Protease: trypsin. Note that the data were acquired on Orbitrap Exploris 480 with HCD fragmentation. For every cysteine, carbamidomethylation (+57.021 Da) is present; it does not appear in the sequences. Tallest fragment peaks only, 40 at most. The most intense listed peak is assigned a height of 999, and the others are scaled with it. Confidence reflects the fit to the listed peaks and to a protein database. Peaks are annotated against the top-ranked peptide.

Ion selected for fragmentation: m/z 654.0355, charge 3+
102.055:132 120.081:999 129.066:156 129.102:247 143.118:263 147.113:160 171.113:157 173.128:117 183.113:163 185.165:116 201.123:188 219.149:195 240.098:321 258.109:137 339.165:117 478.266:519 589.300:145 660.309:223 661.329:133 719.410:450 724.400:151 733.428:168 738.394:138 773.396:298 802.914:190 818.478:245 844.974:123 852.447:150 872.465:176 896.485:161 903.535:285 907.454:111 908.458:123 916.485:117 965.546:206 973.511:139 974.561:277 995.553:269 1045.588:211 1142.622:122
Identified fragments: 120.081 = immonium F | 129.102 = y1-H2O | 147.113 = y1 | 173.128 = a2 | 183.113 = b2-H2O | 201.123 = b2 | 478.266 = y4 | 589.300 = y5-NH3 | 719.410 = y6 | 818.478 = y7 | 844.974 = y16++ | 896.485 = b10 | 965.546 = y8 | 995.553 = b11 | 1142.622 = b12
Plausible peptides:
* LSAPIKGN(deam)GGVFVLQPYAK [moderate, 80%]
Precursor neutral mass: 1959.085 Da